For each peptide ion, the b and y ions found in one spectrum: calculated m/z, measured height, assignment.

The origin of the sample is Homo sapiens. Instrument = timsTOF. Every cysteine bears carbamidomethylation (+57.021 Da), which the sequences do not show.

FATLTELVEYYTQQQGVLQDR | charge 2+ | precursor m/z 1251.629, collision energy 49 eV
290.146	85	y2
320.160	76	b3
418.204	75	y3
531.289	92	y4
534.292	48	b5
630.357	74	y5
663.335	92	b6
687.378	57	y6
776.419	43	b7
815.437	20	y7
875.487	26	b8
943.496	53	y8
1004.530	100	b9
1071.554	69	y9
1167.593	26	b10
1172.602	24	y10
1330.656	57	b11
1335.665	43	y11
1498.729	37	y12
1559.763	50	b13
1627.771	31	y13
1687.821	60	b14

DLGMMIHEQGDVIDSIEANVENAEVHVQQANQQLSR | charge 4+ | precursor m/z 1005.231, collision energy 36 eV
417.180	58	b4
472.749	100	y8^2
503.294	56	y4
548.221	27	b5
631.352	40	y5
663.794	26	b12^2
720.336	66	b13^2
777.850	53	b14^2
804.416	44	y14^2
816.432	49	y7
821.366	58	b15^2
861.438	60	y15^2
925.959	63	y16^2
927.406	56	b8
975.493	38	y17^2
977.948	50	b18^2
1032.515	66	y18^2
1034.969	45	b19^2
1055.465	40	b9
1068.033	79	y19^2
1084.504	57	b20^2
1132.554	51	y20^2
1149.025	54	b21^2
1171.618	23	y10
1189.096	80	y21^2
1232.612	37	y22^2
1346.668	69	y24^2
1439.666	45	b13

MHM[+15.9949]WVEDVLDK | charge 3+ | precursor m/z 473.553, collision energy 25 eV
262.140	65	y2
301.614	100	b4^2
416.142	92	b3
474.292	64	y4
589.319	45	y5
602.221	63	b4
718.362	30	y6

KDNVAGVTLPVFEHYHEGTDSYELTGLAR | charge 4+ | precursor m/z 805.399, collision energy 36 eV
229.124	66	b4^2
259.158	84	y5^2
315.700	86	y6^2
358.172	74	b3
393.211	82	b8^2
416.262	55	y4
457.241	32	b4
498.280	69	b10^2
505.269	63	y9^2
517.309	54	y5
528.278	52	b5
585.299	41	b6
613.307	34	y11^2
630.393	74	y6
684.367	74	b7
759.436	100	y7
785.415	48	b8
835.930	74	b15^2
898.499	40	b9
904.460	24	b16^2
922.499	35	y8
924.929	63	y16^2
968.981	31	b17^2
989.451	44	y17^2
1009.531	36	y9
1062.985	41	y18^2
1105.529	61	b20^2
1112.519	82	y19^2
1124.558	27	y10
1161.045	33	y20^2
1230.577	44	b22^2
1241.689	23	b12
1295.098	52	b23^2
1411.670	34	y13
1548.729	20	y14

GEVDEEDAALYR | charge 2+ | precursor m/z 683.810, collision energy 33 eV
286.140	91	b3
401.167	39	b4
451.266	41	y3
522.303	47	y4
530.209	56	b5
593.341	28	y5
659.252	44	b6
708.367	70	y6
837.410	100	y7
916.353	45	b9
966.453	55	y8
1081.480	42	y9
1180.548	79	y10

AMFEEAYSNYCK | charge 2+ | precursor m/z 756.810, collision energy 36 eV
307.143	39	y2
350.153	21	b3
470.207	38	y3
479.196	43	b4
584.250	73	y4
608.238	38	b5
671.282	100	y5
679.276	22	b6
834.345	38	y6
842.339	20	b7
905.382	32	y7
929.371	16	b8
1034.425	36	y8
1043.414	35	b9
1163.467	22	y9
1206.477	27	b10
1310.536	11	y10
1366.508	33	b11